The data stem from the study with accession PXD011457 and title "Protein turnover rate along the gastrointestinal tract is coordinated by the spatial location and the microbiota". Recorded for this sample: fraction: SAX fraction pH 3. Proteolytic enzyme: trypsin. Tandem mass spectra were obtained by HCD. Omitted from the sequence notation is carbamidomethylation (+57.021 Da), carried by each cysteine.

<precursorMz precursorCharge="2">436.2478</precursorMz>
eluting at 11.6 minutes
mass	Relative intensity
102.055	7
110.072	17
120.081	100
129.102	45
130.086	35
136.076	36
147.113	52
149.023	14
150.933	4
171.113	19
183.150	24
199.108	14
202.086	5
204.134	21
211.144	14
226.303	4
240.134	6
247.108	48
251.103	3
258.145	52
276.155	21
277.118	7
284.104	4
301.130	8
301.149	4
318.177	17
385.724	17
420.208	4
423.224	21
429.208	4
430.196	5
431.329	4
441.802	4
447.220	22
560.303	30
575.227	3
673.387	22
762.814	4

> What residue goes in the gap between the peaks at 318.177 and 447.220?
They sit 129.043 apart, and that matches glutamate (E) (residue mass 129.043).

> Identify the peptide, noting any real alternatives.
TPLIENGK
Estimated probability: 99%
Alternative assignments: -

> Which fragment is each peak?
Imm-E 102.055; y1-H2O 129.102; y1-NH3 130.086; y1 147.113; a2 171.113; b2 199.108; y2 204.134; y3-NH3 301.149; y3 318.177; y7²⁺ 385.724; y4-H2O 429.208; y4-NH3 430.196; y4 447.220; y5 560.303; y6 673.387